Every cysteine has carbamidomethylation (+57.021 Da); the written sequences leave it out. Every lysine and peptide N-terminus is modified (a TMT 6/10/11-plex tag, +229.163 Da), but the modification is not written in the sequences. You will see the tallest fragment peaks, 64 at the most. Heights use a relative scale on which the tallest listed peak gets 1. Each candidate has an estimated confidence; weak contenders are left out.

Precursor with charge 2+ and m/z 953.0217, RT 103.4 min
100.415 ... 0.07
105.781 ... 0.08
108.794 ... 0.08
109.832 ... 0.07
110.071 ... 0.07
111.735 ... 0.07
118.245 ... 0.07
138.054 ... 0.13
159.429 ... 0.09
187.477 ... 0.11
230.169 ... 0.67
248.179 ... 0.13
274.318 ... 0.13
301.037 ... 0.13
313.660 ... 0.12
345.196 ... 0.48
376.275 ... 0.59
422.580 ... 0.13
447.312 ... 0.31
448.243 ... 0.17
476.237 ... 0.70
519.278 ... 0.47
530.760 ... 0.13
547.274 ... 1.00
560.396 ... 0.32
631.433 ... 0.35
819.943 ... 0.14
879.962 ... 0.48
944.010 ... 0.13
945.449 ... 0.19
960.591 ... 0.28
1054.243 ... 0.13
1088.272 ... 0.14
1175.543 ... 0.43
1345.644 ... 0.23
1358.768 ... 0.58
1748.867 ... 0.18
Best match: DMAPATETEVALAK - 99%
Precursor error: -2.2 ppm | Bond coverage: 9 of 13 | Protein match: Microtubule-associated protein (MAP4, A0ABI8AQJ9) | Residues: 266-279 | Observed mass: 1904.029 Da | Order not shown by the fragments: P4-E7, T8-E9
Ions assigned: 376.28: y1 | 447.31: y2 | 560.40: y3 | 631.43: y4 | 960.59: y7 | 1358.77: y11 | 345.20: b1 | 476.24: b2 | 547.27: b3 | 945.45: b7 | 1175.54: b9 | 1345.64: b11 | 448.24: a2 | 519.28: a3 | 944.01: parent-18^2+ | 230.17: whole tag

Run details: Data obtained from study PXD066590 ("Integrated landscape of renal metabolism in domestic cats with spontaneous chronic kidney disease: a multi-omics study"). This sample is of Felis catus origin. Sample conditions: material: kidney cortex. Enzyme: trypsin. The mass spectrometer used for acquisition was Orbitrap Fusion Lumos.